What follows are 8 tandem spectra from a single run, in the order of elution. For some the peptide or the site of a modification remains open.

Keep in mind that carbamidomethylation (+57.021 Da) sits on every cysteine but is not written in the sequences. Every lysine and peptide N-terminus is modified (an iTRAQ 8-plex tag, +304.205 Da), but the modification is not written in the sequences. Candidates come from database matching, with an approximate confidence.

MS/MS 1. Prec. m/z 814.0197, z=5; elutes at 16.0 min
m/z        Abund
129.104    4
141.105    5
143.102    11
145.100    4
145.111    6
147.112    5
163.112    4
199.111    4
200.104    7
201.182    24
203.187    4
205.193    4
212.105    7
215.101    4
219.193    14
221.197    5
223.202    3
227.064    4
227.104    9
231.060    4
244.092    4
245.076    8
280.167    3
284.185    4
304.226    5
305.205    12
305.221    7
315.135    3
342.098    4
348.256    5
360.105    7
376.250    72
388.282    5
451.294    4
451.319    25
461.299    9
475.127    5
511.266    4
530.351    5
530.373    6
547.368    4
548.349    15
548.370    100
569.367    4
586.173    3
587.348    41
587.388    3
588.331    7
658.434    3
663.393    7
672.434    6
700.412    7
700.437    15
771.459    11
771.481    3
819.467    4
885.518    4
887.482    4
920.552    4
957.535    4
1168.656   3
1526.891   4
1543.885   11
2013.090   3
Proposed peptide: APNLANAGPKPESSSVAQDDEDVDETGVDPK at M+1
Certainty: 90%
Mods: only the fixed ones
What each peak is: y2 = 548.37, b1 = 376.25, b3 = 587.35, y1 = 451.32, b4 = 700.44, b5 = 771.46, int(PE) = 227.10, int(DE) = 245.08, y3 = 663.39, int(DDE) = 360.11, int(PN) = 212.11, int(AQ) = 200.10, a4 = 672.43, a1 = 348.26, int(DD) = 231.06, y6 = 920.55, int(DV) = 215.10, int(DE-H2O) = 227.06, int(QD) = 244.09, b6 = 885.52, b15-NH3 = 2013.09

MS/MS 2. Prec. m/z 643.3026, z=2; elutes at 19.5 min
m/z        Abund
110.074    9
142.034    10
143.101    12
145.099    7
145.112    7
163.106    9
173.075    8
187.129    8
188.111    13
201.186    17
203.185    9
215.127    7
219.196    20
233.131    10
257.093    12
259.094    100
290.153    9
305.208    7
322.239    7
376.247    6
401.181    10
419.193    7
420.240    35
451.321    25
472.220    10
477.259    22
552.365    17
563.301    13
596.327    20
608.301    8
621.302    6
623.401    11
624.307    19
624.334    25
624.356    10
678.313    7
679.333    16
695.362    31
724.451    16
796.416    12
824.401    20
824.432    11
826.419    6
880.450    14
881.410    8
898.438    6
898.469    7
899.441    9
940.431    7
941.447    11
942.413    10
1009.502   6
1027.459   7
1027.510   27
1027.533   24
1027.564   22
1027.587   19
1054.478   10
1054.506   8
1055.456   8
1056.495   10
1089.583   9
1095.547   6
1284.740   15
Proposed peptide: DGMGMISDR
Certainty: 55%
What each peak is: b1 = 420.24, b2 = 477.26, b3 = 608.30, y6 = 678.31, y5 = 621.30

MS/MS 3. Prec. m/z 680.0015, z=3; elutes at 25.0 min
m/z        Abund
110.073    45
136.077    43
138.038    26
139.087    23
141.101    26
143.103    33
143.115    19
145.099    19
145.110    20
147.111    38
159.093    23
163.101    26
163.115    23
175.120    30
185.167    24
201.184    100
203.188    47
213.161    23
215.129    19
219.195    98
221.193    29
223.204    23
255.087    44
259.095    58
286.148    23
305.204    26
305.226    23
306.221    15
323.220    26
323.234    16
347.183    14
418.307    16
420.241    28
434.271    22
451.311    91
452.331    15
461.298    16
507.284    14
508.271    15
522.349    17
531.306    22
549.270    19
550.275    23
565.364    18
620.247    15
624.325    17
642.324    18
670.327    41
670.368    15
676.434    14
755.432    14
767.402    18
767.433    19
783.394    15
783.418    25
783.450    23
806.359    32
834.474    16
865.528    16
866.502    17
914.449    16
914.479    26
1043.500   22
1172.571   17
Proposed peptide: DSYLMEEVDSNK
Certainty: 90%
Mods: only the fixed ones
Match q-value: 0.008
What each peak is: y1 = 451.31, immonium Y = 136.08, b3 = 670.33, b1 = 420.24, b4 = 783.42, b6 = 1043.50, y4 = 767.43, y2 = 565.36, y5 = 866.50, b5 = 914.45

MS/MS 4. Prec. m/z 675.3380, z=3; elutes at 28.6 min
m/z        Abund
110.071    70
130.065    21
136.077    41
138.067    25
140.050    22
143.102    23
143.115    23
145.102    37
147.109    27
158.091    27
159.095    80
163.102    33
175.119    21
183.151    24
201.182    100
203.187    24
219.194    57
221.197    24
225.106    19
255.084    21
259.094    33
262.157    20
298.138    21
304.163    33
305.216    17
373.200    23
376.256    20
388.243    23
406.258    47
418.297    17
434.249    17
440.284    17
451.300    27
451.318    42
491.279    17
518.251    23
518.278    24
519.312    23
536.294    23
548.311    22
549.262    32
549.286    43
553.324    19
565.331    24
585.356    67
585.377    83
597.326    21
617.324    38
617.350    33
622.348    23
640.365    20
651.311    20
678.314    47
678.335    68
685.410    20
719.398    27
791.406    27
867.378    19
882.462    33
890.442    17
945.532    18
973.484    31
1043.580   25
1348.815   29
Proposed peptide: EDEILDDSWVQQSR
Certainty: 70%
What each peak is: b3 = 678.34, a1 = 406.26, b2 = 549.29, y1-NH3 = 158.09, b4 = 791.41, y4 = 518.28, y1 = 175.12, b1 = 434.25, y7 = 890.44

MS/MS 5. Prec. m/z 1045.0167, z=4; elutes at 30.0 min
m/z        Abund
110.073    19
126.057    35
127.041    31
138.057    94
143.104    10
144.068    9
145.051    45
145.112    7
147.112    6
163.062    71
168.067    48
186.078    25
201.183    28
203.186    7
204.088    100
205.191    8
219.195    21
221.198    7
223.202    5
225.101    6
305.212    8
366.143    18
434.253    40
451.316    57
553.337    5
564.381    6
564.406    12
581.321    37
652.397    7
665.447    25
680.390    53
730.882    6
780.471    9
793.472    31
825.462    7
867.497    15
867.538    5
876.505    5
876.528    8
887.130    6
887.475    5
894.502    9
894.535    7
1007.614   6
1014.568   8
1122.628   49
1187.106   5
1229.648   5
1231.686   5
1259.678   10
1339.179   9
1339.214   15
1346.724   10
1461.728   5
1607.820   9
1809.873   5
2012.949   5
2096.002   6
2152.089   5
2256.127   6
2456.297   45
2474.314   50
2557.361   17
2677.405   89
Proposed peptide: EFPTPSFSLGFTDSSKEEIMTQQGGSTVEK
Certainty: 60%
What each peak is: y1 = 451.32, b1 = 434.25, b2 = 581.32, y5 = 867.50, y24^2 = 1607.82, y4 = 780.47, intact tag = 305.21, b21-H2O^2 = 1461.73

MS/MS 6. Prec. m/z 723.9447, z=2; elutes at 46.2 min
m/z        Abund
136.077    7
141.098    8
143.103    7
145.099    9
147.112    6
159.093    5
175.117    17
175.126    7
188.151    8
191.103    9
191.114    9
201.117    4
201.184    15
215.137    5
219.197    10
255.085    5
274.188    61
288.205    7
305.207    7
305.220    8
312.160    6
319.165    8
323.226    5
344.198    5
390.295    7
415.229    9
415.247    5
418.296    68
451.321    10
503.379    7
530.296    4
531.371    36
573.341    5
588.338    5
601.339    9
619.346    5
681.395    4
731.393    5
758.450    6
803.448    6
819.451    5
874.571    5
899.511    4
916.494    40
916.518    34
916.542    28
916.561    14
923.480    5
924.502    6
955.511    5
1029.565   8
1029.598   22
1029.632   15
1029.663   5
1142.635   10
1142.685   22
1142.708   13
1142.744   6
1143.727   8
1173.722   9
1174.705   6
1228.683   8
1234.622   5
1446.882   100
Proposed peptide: LIPFVALDVR
Certainty: 50%
What each peak is: b1 = 418.30, y2 = 274.19, b2 = 531.37, y8 = 916.52, y9 = 1029.60, y1 = 175.12, int(PFVA) = 415.23, b8 = 1173.72, a1 = 390.30, a2 = 503.38, b5 = 874.57, y5 = 573.34, int(PFV) = 344.20, y8-NH3 = 899.51

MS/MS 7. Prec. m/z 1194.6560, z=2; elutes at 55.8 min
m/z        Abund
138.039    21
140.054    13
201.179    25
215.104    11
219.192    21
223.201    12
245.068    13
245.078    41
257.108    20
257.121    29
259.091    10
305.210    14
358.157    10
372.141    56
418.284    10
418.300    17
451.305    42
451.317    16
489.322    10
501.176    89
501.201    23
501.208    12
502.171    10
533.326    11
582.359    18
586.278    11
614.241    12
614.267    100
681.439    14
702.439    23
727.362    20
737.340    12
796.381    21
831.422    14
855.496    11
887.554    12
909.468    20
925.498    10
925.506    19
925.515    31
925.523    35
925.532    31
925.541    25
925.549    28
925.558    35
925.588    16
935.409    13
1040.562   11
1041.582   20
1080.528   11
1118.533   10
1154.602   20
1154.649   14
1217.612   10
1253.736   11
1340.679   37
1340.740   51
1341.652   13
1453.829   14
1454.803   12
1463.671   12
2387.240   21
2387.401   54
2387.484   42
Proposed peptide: unknown

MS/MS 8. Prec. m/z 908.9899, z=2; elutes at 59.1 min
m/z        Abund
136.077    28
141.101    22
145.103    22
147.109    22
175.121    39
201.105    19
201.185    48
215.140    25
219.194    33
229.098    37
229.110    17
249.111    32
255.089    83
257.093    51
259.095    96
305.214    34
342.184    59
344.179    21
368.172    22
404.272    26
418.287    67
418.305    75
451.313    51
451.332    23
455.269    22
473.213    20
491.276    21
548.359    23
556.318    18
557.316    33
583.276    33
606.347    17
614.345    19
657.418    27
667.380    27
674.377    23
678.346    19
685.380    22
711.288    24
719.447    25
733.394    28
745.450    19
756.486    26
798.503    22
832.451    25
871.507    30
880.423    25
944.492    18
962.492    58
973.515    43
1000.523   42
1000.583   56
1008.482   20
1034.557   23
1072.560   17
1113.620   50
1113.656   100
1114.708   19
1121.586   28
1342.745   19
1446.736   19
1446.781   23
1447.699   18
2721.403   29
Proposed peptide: unassigned

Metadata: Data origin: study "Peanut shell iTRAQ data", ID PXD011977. This sample is of Arachis hypogaea origin. Sample conditions: run type: fraction series; material: shell; extract: high-pH reversed-phase peptide fraction; itraq channels: mixed treatment conditions. enzyme=trypsin. Recorded on TripleTOF 5600.